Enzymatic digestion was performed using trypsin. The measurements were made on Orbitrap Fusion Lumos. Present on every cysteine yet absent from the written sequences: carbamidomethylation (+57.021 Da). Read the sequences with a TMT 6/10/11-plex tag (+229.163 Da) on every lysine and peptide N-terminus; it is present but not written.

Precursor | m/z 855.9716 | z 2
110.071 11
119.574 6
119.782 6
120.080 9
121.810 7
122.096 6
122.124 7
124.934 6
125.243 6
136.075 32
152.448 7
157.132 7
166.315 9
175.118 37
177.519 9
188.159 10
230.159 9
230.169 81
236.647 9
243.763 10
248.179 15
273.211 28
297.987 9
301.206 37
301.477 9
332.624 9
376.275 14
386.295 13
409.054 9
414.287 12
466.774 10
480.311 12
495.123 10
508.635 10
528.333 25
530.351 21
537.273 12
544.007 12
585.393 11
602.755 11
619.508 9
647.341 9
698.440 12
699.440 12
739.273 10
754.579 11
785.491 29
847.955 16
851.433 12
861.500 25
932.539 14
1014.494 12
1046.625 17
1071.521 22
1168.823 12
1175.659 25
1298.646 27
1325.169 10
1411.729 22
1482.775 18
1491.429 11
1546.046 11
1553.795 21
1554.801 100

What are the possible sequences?
ALNLGYALEYAQR [99%]

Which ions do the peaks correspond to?
  230.169 tag ion
  175.118 y1
  301.206 b1
  136.075 imm(Y)
  273.211 a1
  861.500 b6
  528.333 b3
  932.539 b7
  386.295 a2
  414.287 b2
  698.440 b5
  537.273 y4